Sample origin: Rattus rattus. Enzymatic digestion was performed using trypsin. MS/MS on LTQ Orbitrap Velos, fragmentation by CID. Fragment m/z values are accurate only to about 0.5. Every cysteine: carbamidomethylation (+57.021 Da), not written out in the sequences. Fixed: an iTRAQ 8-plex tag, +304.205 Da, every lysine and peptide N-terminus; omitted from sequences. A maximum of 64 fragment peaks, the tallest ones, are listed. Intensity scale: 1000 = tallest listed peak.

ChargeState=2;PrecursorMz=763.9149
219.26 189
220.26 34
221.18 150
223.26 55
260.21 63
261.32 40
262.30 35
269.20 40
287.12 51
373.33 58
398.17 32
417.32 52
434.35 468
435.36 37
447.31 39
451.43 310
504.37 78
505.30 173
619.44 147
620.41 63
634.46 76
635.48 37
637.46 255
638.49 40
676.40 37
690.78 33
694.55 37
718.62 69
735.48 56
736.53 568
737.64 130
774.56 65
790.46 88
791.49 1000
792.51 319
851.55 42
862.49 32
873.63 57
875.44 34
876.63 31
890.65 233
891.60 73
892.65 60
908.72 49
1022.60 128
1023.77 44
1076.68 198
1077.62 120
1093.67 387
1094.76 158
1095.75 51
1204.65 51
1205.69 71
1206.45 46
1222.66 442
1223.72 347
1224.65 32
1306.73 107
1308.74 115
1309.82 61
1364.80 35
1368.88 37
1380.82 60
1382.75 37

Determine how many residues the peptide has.
It contains 9 residues.

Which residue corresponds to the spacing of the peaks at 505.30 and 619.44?
Delta = 114.14; match: asparagine (N) (residue mass 114.04).

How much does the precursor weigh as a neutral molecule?
1525.815 Da, the result of (m/z minus 1.00728) times 2.

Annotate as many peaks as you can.
451.43  y1 +K
637.46  y3 +GE
736.53  y4 +V
851.55  y5 +D
908.72  y6 +G
1022.60  y7 +N
1093.67  y8 +A
434.35  b1 +E
505.30  b2 +A
619.44  b3 +N
676.40  b4 +G
791.49  b5 +D
718.62  y4-H2O
774.56  b5-NH3
873.63  b6-NH3
890.65  b6 or y6-H2O
1076.68  b8 or y8-NH3
435.36  b1 isotope
638.49  y3 isotope
737.64  y4 isotope
792.51  b5 isotope
1023.77  y7 isotope
1094.76  y8 isotope

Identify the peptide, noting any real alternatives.
#1 EANGDVGEK, confident

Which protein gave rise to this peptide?
Nucleolar RNA helicase 2 (Ddx21, Q3B8Q1, Rattus norvegicus), residues 136 to 144 (not unique: other genes encoding it, 1).

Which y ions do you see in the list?
y1, y3, y4, y5, y6, y7 and y8.

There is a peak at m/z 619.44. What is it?
That peak, m/z 619.44, is b3: the first 3 residues (EAN), charge 1+.